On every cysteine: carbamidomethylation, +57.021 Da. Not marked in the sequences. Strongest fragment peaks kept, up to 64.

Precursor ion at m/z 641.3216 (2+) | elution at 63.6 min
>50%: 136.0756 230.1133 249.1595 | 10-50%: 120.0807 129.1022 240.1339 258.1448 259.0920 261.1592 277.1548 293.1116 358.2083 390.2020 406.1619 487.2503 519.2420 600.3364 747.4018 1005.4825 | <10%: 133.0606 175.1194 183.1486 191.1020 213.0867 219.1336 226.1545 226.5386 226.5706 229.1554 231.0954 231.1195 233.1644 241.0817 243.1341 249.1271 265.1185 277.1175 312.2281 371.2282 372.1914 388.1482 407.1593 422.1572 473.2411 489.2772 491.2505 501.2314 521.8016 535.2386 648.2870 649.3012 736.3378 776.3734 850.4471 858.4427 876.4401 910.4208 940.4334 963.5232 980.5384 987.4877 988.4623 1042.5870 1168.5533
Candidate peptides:
#1 LYEEFLEKPN: 0.99
Monoisotopic mass: 1280.6289 Da
Observed mass: 1280.629 Da
Peptide ends: one end was not made by the enzyme
Annotated peaks: 133.0606 -> y1+, 230.1133 -> y2+, 358.2083 -> y3+, 487.2503 -> y4+, 600.3364 -> y5+, 747.4018 -> y6+, 876.4401 -> y7+, 1005.4825 -> y8+, 1168.5533 -> y9+, 277.1548 -> b2+, 535.2386 -> b4+, 213.0867 -> y2-NH3+, 858.4427 -> y7-H2O+, 988.4623 -> y8-NH3+, 249.1595 -> a2+, 226.1545 -> int(KP), 231.0954 -> int(EE-CO), 233.1644 -> int(FL-CO), 240.1339 -> int(EK-H2O), 241.0817 -> int(EE-H2O), 243.1341 -> int(LE), 258.1448 -> int(EK), 259.0920 -> int(EE), 261.1592 -> int(FL), 265.1185 -> int(YE-CO), 277.1175 -> int(EF), 293.1116 -> int(YE), 371.2282 -> int(LEK), 372.1914 -> int(EFL-H2O), 388.1482 -> int(EEF-H2O), 390.2020 -> int(EFL), 406.1619 -> int(EEF), 422.1572 -> int(YEE), 519.2420 -> int(EEFL), 120.0807 -> imm F, 136.0756 -> imm Y, 231.1195 -> y2+ iso1

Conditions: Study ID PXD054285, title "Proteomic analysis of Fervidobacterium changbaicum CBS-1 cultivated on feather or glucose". The sample analysed here came from Fervidobacterium changbaicum. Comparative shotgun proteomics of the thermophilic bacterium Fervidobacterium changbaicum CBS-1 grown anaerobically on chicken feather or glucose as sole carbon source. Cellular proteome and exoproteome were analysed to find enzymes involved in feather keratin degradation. Sample conditions: strain: CBS-1; genome: CP026721. Protein digestion was performed with trypsin. The mass spectrometer used for acquisition was Orbitrap Exploris 480.